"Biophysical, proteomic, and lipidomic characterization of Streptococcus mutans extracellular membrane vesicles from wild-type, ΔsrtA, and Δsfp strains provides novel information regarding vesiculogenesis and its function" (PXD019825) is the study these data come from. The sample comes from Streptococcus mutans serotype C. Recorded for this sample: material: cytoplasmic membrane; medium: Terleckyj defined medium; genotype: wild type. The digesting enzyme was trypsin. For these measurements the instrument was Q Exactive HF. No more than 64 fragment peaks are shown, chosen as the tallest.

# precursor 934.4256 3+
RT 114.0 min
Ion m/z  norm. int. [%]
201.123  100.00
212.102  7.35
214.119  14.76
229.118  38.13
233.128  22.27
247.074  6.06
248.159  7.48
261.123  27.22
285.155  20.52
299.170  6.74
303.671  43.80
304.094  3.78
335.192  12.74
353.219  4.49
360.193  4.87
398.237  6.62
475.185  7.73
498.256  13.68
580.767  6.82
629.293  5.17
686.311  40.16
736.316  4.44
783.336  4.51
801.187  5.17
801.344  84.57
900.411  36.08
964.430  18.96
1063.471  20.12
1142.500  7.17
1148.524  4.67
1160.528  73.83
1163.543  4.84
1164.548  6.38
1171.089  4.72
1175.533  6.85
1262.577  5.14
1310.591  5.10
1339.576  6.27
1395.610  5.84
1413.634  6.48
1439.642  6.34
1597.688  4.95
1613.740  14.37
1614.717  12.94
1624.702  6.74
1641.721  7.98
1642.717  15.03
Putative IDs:
  DIMDFWRPNYTTTPYVN(deam)GMYSTK 99%
Modified residues: deamidation on N17
Elemental formula: C127H181N29O39S2
Calculated mass: 2800.2513 Da
Error: +1.3 ppm
From protein: Hydroxymethylglutaryl-CoA synthase (IGS65_003480, A0AAX1K430)
Residues: 181-203
Protein's organism: Streptococcus mutans
Neutral mass: 2800.255 Da
Residues the ladder does not order: D1-I2, M3-D4, F5-R7, P8-N9, Y10-T11, T22-K23
Explained peaks: a2+ 201.123; internal PN 212.102; b2+ 229.118; internal PY-CO 233.128; internal MD 247.074; y2+ 248.159; internal PY 261.123; internal N(deam)GM 304.094; y3+ 335.192; internal PYV 360.193; b4+ 475.185; y4+ 498.256; y10++ 580.767; y5+ 629.293; y6+ 686.311; y7-H2O+ 783.336; y7+ 801.344; y8+ 900.411; b7+ 964.430; y9+ 1063.471; y10+ 1160.528; b9+ 1175.533; b11+ 1439.642; a13+ 1613.740; b13-NH3+ 1624.702; b13+ 1641.721; b13+ iso1 1642.717